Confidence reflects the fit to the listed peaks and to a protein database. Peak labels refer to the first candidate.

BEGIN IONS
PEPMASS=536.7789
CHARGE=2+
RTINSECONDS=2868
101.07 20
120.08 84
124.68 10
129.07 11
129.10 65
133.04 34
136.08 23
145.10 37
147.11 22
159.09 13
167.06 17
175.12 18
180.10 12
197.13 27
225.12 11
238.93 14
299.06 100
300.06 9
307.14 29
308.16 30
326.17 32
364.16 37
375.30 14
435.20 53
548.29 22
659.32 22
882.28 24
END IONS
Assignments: 147.11 is y1+ | 307.14 is y2+ | 364.16 is y3+ | 435.20 is y4+ | 548.29 is y5+ | 225.12 is b2+ | 326.17 is b3+ | 129.10 is y1-H2O+ | 659.32 is y6-NH3+ | 308.16 is b3-H2O+ | 197.13 is a2+ | 101.07 is Imm-Q | 133.04 is Imm-C(cam)
First choice: [Gln->pyro-Glu]-QLTAQIAGC[Carbamidomethyl]K
Estimated confidence: high
Calculated monoisotopic mass: 1071.5383 Da
Matched intensity: 51%
Cleavages seen: 7 of 9
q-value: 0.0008
Source protein: ABC3 transporter permease protein domain-containing protein (HMPREF9195_02081, A0AA87NNP9)
Neutral mass: 1071.543 Da

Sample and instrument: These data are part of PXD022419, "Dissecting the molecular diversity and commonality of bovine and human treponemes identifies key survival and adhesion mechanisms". Sample conditions: material: cell pellet. Proteolytic enzyme: trypsin. Spectra were acquired on Q Exactive.